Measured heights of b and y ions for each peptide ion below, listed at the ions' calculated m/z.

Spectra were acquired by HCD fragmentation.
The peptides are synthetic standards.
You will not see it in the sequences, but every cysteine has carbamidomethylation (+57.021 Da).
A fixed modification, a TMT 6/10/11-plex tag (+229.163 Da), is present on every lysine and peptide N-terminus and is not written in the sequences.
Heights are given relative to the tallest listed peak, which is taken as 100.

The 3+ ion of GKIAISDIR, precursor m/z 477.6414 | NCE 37
175.119 32 y1
287.192 1 b1
288.203 83 y2
322.728 5 b2++
379.270 6 b3++
403.230 1 y3
414.789 19 b4++
471.331 7 b5++
490.262 2 y4
514.847 7 b6++
572.361 100 b7++
572.866 54 y8++
603.346 3 y5
628.903 5 b8++
674.383 5 y6
787.467 3 y7

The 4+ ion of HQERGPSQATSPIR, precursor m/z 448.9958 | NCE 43
175.119 100 y1
184.118 9 b1++
193.132 23 y3++
260.815 4 b4+++
279.822 13 b5+++
288.203 30 y2
341.184 8 b7+++
367.229 36 b1
383.870 4 b8+++
385.256 87 y3
390.719 29 b4++
419.230 35 b5++
467.756 12 b6++
472.288 80 y4
495.288 11 b2
511.272 62 b7++
573.336 46 y5
575.302 57 b8++
610.820 11 b9++
644.373 18 y6

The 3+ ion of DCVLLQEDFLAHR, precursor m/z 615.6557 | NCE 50
175.119 32 y1
312.178 6 y2
322.187 2 y5++
345.197 41 b1
383.215 11 y3
496.299 6 y4
505.228 100 b2
604.296 46 b3
643.367 9 y5
717.380 18 b4
758.394 3 y6
830.464 2 b5
887.437 1 y7

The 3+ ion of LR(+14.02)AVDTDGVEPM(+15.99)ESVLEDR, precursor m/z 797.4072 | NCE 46
175.119 100 y1
257.189 9 b2++
290.146 53 y2
292.708 5 b3++
342.242 3 b4++
343.254 23 b1
399.755 77 b5++
419.188 13 y3
450.279 3 b6++
507.793 86 b7++
513.371 8 b2
532.273 19 y4
536.303 45 b8++
584.408 3 b3
585.838 8 b9++
631.341 13 y5
650.359 7 b10++
683.477 4 b4
718.373 32 y6
798.503 35 b5
847.416 19 y7
899.551 2 b6
1014.578 37 b7
1071.600 24 b8
1170.668 3 b9
1299.711 3 b10

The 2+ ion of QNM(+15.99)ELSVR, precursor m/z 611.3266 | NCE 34
175.119 100 y1
274.187 9 y2
358.229 34 b1
361.219 8 y3
472.272 14 b2
474.303 53 y4
619.307 5 b3
748.350 16 b4
750.381 3 y6
861.434 8 b5
864.424 4 y7
948.466 8 b6
1047.534 5 b7

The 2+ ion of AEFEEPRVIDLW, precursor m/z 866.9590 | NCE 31
205.097 3 y1
301.207 7 b1
318.181 1 y2
430.250 9 b2
544.782 6 b7++
577.318 3 b3
594.317 2 b8++
650.859 5 b9++
706.361 16 b4
708.372 100 b10++
764.914 12 b11++
835.404 59 b5
898.515 57 y7
1027.557 7 y8
1156.600 3 y9
1303.668 11 y10
1415.737 2 b10
1432.711 9 y11

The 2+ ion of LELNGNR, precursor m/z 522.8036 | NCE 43
175.119 100 y1
289.162 7 y2
343.254 51 b1
346.183 14 y3
460.226 10 y4
472.297 90 b2
573.310 26 y5
585.381 28 b3
699.424 16 b4
702.353 15 y6
756.445 11 b5

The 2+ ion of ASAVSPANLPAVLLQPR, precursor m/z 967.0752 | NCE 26
175.119 2 y1
272.172 22 y2
301.207 28 b1
388.239 17 b2
400.230 10 y3
459.276 41 b3
513.314 5 y4
558.345 98 b4
626.398 14 y5
644.890 4 y12++
645.377 100 b5
688.406 4 y13++
725.467 3 y6
813.467 8 b7
816.975 2 y16++
893.557 43 y8
927.510 15 b8
1006.641 9 y9
1040.594 39 b9
1120.684 7 y10
1191.721 4 y11
1208.684 3 b11
1288.774 63 y12
1307.752 7 b12
1375.806 55 y13
1420.836 3 b13
1474.874 15 y14
1632.943 11 y16
1661.979 6 b15

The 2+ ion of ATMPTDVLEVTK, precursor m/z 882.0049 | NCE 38
301.207 53 b1
376.276 75 y1
402.255 100 b2
477.323 46 y2
533.295 72 b3
576.392 32 y3
705.434 29 y4
818.518 30 y5
846.423 66 b6
917.587 24 y6
945.491 20 b7
1032.614 6 y7
1058.575 13 b8
1133.661 8 y8
1187.618 18 b9
1230.714 31 y9
1286.686 6 b10
1361.755 6 y10
1387.734 7 b11

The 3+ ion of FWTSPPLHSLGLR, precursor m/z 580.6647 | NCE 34
175.119 26 y1
288.203 8 y2
341.703 39 y6++
345.224 8 y3
377.239 17 b1
398.245 2 y7++
446.772 16 y8++
495.298 54 y9++
545.341 68 y5
563.318 25 b2
598.327 4 b8++
641.843 3 b9++
664.366 42 b3
682.399 72 y6
726.896 2 b11++
751.398 100 b4
795.484 36 y7
892.536 84 y8
989.589 22 y9
1058.587 23 b7
1076.621 5 y10

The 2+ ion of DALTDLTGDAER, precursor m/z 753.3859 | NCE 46
175.119 100 y1
304.162 7 y2
345.197 93 b1
375.199 84 y3
416.234 60 b2
490.226 5 y4
529.318 34 b3
547.247 7 y5
630.366 13 b4
648.295 6 y6
745.393 91 b5
761.379 34 y7
858.477 7 b6
876.406 4 y8
959.525 1 b7
977.453 3 y9
1090.537 2 y10
1131.573 3 b9
1161.575 8 y11

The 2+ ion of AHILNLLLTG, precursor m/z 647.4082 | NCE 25
177.087 4 y2
290.171 4 y3
389.742 22 b5++
403.255 1 y4
438.266 2 b2
446.284 100 b6++
502.826 90 b7++
551.350 3 b3
559.368 34 b8++
609.892 16 b9++
664.434 4 b4
778.477 3 b5
891.561 5 b6
1004.645 9 b7
1117.729 3 b8